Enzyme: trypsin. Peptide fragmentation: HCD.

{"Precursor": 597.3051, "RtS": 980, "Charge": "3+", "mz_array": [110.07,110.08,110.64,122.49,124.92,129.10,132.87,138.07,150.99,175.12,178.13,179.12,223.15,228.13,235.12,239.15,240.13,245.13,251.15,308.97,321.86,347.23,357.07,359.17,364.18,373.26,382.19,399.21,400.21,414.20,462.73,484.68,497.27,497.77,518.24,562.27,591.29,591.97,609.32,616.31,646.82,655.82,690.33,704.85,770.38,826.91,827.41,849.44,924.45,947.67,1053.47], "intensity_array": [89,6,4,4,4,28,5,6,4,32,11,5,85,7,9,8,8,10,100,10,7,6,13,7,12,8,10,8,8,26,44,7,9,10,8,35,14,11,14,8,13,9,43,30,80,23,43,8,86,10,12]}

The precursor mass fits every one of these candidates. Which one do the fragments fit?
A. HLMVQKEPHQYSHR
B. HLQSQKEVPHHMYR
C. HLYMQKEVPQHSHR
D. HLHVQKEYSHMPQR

Option A. b and y ions with a match: 13 for A, 5 for B, 5 for C and 4 for D.

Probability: 0.99
Matched peaks:
110.07	imm. H
175.12	y1
223.15	a2
228.13	internal-VQ
235.12	internal-PH
245.13	internal-LM
251.15	b2
359.17	internal-MVQ
364.18	b3-H2O
382.19	b3
399.21	y3
414.20	y6²⁺
462.73	y7²⁺
518.24	y8-H2O²⁺
562.27	y4
591.29	y9²⁺
609.32	b5
690.33	y5
704.85	y11²⁺
770.38	y12²⁺
924.45	y7